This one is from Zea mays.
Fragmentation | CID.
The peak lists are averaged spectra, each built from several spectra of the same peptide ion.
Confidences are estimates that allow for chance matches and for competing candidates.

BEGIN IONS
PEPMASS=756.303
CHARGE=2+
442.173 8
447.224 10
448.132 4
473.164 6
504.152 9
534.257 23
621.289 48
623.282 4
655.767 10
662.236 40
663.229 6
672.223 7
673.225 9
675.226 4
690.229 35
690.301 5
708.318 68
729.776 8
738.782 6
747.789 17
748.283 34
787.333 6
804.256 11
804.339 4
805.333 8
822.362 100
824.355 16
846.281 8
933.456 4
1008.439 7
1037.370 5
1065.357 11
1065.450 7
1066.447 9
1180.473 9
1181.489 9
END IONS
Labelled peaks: y5 = 447.224, y6 = 534.257, y7 = 621.289, y8 = 708.318, y9 = 822.362, y10 = 1008.439, y11 = 1065.450, y12 = 1180.473, b5 = 504.152, b6 = 690.229, b10 = 1065.357, y8-H2O = 690.301, y9-H2O = 804.339, y9-NH3 = 805.333, b6-H2O = 672.223, a6 = 662.236, a10 = 1037.370, precursor-NH3 2+ = 747.789, a6 isotope = 663.229, y11 isotope = 1066.447, y12 isotope = 1181.489
Shortlist:
1. SDEDGWNSSSGGSAR | 0.99
Modified residues: none
Calculated mass: 1510.5920 Da
Share of listed intensity explained: 76%
Backbone bonds with an ion: 8 of 14